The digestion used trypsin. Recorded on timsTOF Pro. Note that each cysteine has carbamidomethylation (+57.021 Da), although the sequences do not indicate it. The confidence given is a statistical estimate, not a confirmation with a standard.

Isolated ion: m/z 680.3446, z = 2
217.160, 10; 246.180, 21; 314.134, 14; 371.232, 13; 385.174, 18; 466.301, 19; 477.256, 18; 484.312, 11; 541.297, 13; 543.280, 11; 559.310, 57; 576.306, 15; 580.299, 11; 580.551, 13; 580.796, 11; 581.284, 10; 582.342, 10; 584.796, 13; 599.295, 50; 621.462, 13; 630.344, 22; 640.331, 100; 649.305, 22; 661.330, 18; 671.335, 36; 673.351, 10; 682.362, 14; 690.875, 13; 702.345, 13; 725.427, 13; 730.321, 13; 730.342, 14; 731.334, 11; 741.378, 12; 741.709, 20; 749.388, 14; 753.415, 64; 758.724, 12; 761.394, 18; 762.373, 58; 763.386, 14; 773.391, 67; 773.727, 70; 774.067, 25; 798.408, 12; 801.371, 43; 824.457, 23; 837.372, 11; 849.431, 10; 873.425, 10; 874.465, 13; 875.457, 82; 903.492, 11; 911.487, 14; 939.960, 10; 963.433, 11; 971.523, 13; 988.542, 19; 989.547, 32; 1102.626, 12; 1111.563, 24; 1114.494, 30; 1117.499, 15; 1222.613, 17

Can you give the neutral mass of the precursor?
The neutral mass is 1358.675 Da, from (m/z − 1.00728) × 2.

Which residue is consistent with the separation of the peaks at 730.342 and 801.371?
gap=71.029; residue=alanine (A); residue mass=71.037

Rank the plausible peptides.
{"HGSGFLMAPTDVK": "confident"}

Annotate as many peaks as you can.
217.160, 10 [none]; 246.180, 21 [y2]; 314.134, 14 [internal PTD]; 371.232, 13 [none]; 385.174, 18 [internal APTD]; 466.301, 19 [none]; 477.256, 18 [none]; 484.312, 11 [none]; 541.297, 13 [y5-H2O]; 543.280, 11 [none]; 559.310, 57 [y5]; 576.306, 15 [none]; 580.299, 11 [none]; 580.551, 13 [none]; 580.796, 11 [none]; 581.284, 10 [b6-H2O]; 582.342, 10 [none]; 584.796, 13 [none]; 599.295, 50 [b6]; 621.462, 13 [none]; 630.344, 22 [y6]; 640.331, 100 [none]; 649.305, 22 [none]; 661.330, 18 [none]; 671.335, 36 [p-H2O++]; 673.351, 10 [none]; 682.362, 14 [none]; 690.875, 13 [none]; 702.345, 13 [none]; 725.427, 13 [none]; 730.321, 13 [none]; 730.342, 14 [b7]; 731.334, 11 [none]; 741.378, 12 [none]; 741.709, 20 [none]; 749.388, 14 [none]; 753.415, 64 [none]; 758.724, 12 [none]; 761.394, 18 [y7]; 762.373, 58 [none]; 763.386, 14 [none]; 773.391, 67 [none]; 773.727, 70 [none]; 774.067, 25 [none]; 798.408, 12 [none]; 801.371, 43 [b8]; 824.457, 23 [none]; 837.372, 11 [none]; 849.431, 10 [none]; 873.425, 10 [none]; 874.465, 13 [y8]; 875.457, 82 [none]; 903.492, 11 [none]; 911.487, 14 [none]; 939.960, 10 [none]; 963.433, 11 [none]; 971.523, 13 [none]; 988.542, 19 [none]; 989.547, 32 [none]; 1102.626, 12 [none]; 1111.563, 24 [none]; 1114.494, 30 [b11]; 1117.499, 15 [none]; 1222.613, 17 [y12]

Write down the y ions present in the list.
y2, y5, y6, y7, y8 and y12.

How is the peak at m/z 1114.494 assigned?
Identity of m/z 1114.494: b11 - the first 11 residues (HGSGFLMAPTD), charge 1+.